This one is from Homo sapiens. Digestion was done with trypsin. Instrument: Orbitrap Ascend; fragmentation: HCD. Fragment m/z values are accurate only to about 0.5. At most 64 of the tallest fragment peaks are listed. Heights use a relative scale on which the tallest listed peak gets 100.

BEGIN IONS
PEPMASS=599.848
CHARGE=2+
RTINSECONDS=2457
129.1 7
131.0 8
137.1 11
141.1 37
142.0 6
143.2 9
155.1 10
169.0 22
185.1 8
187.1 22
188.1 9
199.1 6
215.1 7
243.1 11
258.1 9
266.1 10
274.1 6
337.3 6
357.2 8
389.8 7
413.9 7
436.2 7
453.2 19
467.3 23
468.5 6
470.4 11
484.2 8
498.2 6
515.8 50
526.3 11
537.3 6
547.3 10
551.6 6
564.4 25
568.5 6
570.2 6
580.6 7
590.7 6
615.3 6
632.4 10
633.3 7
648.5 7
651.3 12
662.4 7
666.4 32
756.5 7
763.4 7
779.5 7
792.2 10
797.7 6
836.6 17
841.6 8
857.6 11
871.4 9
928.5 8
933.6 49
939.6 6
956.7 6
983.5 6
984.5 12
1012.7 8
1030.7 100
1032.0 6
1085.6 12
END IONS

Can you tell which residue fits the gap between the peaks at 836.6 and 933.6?
Peak-to-peak difference 97.0; matches proline (P), residue mass 97.1.

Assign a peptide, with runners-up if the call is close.
APPPGLPAETIK[Label:13C(6)15N(2)] - 99%

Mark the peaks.
155.1 y1; 666.4 y6; 779.5 y7; 836.6 y8; 933.6 y9; 467.3 y9++; 1030.7 y10; 515.8 y10++; 564.4 y11++; 169.0 b2; 266.1 b3; 137.1 y1-H2O; 648.5 y6-H2O; 1012.7 y10-H2O; 141.1 a2